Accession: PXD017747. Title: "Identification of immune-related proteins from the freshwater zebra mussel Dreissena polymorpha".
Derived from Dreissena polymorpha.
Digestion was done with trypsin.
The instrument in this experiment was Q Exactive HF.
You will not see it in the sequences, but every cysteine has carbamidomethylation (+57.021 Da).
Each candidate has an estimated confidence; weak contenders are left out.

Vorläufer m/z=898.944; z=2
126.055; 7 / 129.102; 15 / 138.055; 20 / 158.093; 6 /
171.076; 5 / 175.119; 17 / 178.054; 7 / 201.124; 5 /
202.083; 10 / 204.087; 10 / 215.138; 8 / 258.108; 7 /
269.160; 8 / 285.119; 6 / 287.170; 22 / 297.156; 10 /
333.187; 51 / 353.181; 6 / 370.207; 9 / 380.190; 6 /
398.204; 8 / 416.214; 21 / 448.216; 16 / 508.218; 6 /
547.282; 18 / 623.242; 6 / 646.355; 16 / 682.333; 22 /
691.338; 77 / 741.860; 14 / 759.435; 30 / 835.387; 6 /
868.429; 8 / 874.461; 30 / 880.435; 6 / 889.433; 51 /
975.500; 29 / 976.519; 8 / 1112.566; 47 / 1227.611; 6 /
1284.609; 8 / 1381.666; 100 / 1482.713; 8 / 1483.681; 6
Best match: GGSLTPGDHTDLVVDSAR
Confidence: 99%
Competing matches: none close
Modifications: none
Chemical formula: C74H121N23O29
Calculated monoisotopic mass: 1795.8701 Da
Explained intensity: 71%
Bonds covered: 13 of 17
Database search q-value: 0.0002
Peak annotations: {"175.119": "y1", "333.187": "y3", "448.216": "y4", "547.282": "y5", "646.355": "y6", "759.435": "y7", "874.461": "y8", "975.500": "y9", "1112.566": "y10", "1284.609": "y12", "1381.666": "y13", "691.338": "y13++", "1482.713": "y14", "741.860": "y14++", "202.083": "b3", "416.214": "b5", "158.093": "y1-NH3", "682.333": "y13-H2O++", "297.156": "b4-H2O", "398.204": "b5-H2O", "201.124": "internal-SL", "215.138": "internal-LT", "623.242": "internal-PGDHTD"}